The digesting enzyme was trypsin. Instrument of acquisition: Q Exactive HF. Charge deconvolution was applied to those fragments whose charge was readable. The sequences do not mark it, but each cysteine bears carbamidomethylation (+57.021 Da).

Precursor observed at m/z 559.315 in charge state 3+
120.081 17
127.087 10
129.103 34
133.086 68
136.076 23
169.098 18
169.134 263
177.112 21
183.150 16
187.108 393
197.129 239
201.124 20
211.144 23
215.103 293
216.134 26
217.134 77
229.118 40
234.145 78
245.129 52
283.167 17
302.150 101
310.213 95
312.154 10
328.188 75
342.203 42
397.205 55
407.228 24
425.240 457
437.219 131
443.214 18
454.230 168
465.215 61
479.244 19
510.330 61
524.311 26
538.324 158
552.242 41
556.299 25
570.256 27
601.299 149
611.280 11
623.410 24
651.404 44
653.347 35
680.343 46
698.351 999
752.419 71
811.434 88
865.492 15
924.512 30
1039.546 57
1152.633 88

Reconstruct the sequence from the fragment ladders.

The precursor at m/z 559.315 with charge 3+ has a neutral mass of 1674.923 Da.

Reading the y ions from the C-terminus, with water plus a proton (19.018) as the start:
y2 234.145: +215.127 = tentatively K + S, order unknown
y3 397.205: +163.060 = Y
y4 454.230: +57.025 = G
y5 601.299: +147.069 = F
y6 698.351: +97.052 = P
y7 811.434: +113.083 = L/I
y8 924.512: +113.078 = L/I
y9 1039.546: +115.034 = D
y10 1152.633: +113.087 = L/I
Step from the final y ion to the whole peptide (MH+): 523.30 = an unread stretch

b series from the N-terminal end, starting value H+ (1.007):
b2 215.103: +214.096 = tentatively D + V, order unknown
b3 328.188: +113.085 = L/I
b4 425.240: +97.052 = P
b5 524.311: +99.071 = V
b7 752.419: +228.108 = tentatively D + L/I, or E + V, or M + P, order unknown

These singly charged ions give only part of the sequence: [214.096]LPVLDLLPFGY[215.127]. L is written for L/I.

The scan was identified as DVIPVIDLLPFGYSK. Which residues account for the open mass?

214.096 = DV (calculated 214.095)
215.127 = SK (calculated 215.127)
The whole peptide comes to 1674.923 Da, against 1674.923 measured.

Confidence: 99%
Annotation:
imm. F	120.081
y1-18	129.103
imm. Y	136.076
internal PV-28	169.134
internal IP-28	183.150
a2	187.108
internal PV	197.129
internal ID-28	201.124
internal IP	211.144
b2	215.103
y2-18	216.134
internal PF-28	217.134
internal ID	229.118
y2	234.145
internal PF	245.129
internal PFG	302.150
internal VIP	310.213
b3	328.188
internal IDL	342.203
y3	397.205
b4-18	407.228
b4	425.240
y4	454.230
internal PFGY	465.215
b5	524.311
internal PVIDL	538.324
internal PFGYS	552.242
y5	601.299
internal PVIDLL	651.404
y6-18	680.343
y6	698.351
b7	752.419
y7	811.434
y8	924.512
y9	1039.546
y10	1152.633